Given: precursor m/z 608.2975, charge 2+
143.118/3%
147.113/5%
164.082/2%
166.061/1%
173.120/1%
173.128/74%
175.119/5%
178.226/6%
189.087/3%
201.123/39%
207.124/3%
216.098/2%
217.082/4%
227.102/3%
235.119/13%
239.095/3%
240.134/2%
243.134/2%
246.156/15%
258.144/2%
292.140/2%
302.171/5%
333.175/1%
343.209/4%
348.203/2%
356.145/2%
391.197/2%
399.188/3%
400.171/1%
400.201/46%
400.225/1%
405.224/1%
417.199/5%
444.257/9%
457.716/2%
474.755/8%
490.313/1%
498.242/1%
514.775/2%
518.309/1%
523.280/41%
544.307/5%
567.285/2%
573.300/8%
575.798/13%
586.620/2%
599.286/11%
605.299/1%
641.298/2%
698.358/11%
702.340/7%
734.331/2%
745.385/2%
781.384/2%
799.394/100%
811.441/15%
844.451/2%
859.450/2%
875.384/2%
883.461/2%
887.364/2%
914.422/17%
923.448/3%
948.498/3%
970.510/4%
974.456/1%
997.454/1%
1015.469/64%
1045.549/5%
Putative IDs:
- TVTDPEETPAR | 99%
Modified residues: none
Calculated monoisotopic mass: 1214.5779 Da
Precursor mass error: +2.1 ppm
Explained intensity: 69%
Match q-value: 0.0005
Source protein: Splicing regulator SDE2 (Sde2, Q8K1J5)
Taxon: Mus musculus
Precursor neutral mass: 1214.580 Da
Stretches of unproven order: T1-V2
What each peak is: {"173.128": "a2", "175.119": "y1", "189.087": "internal-TD-CO", "201.123": "b2", "217.082": "internal-TD", "227.102": "internal-PE", "246.156": "y2", "302.171": "b3", "343.209": "y3", "356.145": "internal-PEE", "391.197": "y7-H2O(2+)", "399.188": "b4-H2O", "400.201": "y7(2+)", "417.199": "b4", "444.257": "y4", "457.716": "y8(2+)", "573.300": "y5", "599.286": "precursor-H2O(2+)", "702.340": "y6", "781.384": "y7-H2O", "799.394": "y7", "914.422": "y8", "997.454": "y9-H2O", "1015.469": "y9"}
Likely co-fragmented peptide: GIPHLVTHDAR (2+, m/z 608.33): b4 405.224, y4 498.242, b5 518.309, y6 698.358, y7 811.441, y8 948.498, b9 970.510, y9 1045.549

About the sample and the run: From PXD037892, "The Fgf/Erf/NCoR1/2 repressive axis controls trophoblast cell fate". The sample material stems from Mus musculus. Recorded for this sample: strain: TSGFP trophoblast stem cell line; material: trophoblast stem cells; genotype: Tbl1x-3xFlag overexpression; treatment: PD0325901; dose: 3 µM; extract: anti-FLAG co-immunoprecipitation of nuclear extract, on-bead digest; method: Orbitrap Fusion Lumos. The protease used was trypsin. Method used for fragmentation: HCD.